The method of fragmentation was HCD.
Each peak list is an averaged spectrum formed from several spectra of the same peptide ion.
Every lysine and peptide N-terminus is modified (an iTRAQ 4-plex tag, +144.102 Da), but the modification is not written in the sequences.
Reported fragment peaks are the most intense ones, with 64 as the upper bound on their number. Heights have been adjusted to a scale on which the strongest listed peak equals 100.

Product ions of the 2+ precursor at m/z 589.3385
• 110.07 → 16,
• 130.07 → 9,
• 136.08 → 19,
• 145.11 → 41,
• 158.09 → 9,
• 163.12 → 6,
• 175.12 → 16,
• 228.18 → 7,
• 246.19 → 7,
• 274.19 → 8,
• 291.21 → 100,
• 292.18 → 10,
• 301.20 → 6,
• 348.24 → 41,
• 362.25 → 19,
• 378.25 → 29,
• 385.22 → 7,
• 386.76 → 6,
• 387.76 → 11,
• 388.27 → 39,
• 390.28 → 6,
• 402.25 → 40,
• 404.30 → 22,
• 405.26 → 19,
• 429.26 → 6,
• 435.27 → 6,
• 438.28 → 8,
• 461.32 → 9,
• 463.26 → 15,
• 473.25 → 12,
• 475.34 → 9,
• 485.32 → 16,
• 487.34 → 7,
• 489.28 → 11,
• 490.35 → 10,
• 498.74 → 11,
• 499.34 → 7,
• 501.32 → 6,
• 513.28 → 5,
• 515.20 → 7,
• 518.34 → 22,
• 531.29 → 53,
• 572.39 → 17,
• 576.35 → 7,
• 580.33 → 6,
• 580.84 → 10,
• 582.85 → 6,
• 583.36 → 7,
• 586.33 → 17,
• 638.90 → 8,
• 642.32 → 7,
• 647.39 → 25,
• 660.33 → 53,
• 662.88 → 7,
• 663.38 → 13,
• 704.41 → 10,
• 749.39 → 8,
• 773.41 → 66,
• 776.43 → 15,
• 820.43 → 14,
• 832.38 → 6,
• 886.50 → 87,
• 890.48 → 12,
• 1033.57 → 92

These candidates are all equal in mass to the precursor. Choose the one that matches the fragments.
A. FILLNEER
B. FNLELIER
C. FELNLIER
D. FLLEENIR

D, i.e. FLLEENIR.

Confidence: confident, 99%
Fragment annotation: cleaved tag (145.11), y(1)-NH3 (158.09), y(1) (175.12), b(1) (292.18), y(3)-NH3 (385.22), y(3) (402.25), b(2) (405.26), a(3) (490.35), y(4)-H2O (513.28), b(3) (518.34), y(4) (531.29), prec-H2O++ (580.33), y(5)-H2O (642.32), b(4) (647.39), y(5) (660.33), y(6) (773.41), b(5) (776.43), y(7) (886.50), b(6) (890.48)